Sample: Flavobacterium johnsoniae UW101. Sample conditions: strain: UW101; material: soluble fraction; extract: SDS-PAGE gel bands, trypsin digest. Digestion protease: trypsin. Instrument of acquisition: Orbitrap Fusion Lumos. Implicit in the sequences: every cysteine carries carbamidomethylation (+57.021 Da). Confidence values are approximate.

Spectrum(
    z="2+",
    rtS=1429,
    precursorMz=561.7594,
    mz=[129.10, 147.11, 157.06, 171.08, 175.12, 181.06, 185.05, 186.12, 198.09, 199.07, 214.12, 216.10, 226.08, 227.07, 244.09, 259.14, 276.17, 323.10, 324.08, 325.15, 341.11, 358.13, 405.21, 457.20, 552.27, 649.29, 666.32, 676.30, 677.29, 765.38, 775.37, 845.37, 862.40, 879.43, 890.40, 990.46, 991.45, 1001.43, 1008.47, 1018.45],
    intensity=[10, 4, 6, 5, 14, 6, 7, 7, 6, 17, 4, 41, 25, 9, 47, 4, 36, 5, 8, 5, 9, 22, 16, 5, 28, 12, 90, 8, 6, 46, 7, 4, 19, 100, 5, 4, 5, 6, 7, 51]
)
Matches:
  NENVNFETR: 0.99
PTMs: none | Intensity explained: 77% | Bond coverage: 8 of 8 | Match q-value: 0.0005 | From protein: ATPase associated with various cellular activities, AAA_3 (Fjoh_2229, A5FHS1) | Protein's organism: Flavobacterium johnsoniae | Precursor neutral mass: 1121.504 Da | Specificity: one end was not made by the enzyme | Stretches of unproven order: none
Ions assigned: 175.12 y1 | 276.17 y2 | 405.21 y3 | 552.27 y4 | 666.32 y5 | 765.38 y6 | 879.43 y7 | 1008.47 y8 | 244.09 b2 | 358.13 b3 | 457.20 b4 | 259.14 y2-NH3 | 649.29 y5-NH3 | 325.15 y5-NH3²⁺ | 862.40 y7-NH3 | 990.46 y8-H2O | 991.45 y8-NH3 | 226.08 b2-H2O | 227.07 b2-NH3 | 341.11 b3-NH3 | 216.10 a2 | 186.12 NV-CO internal | 214.12 NV internal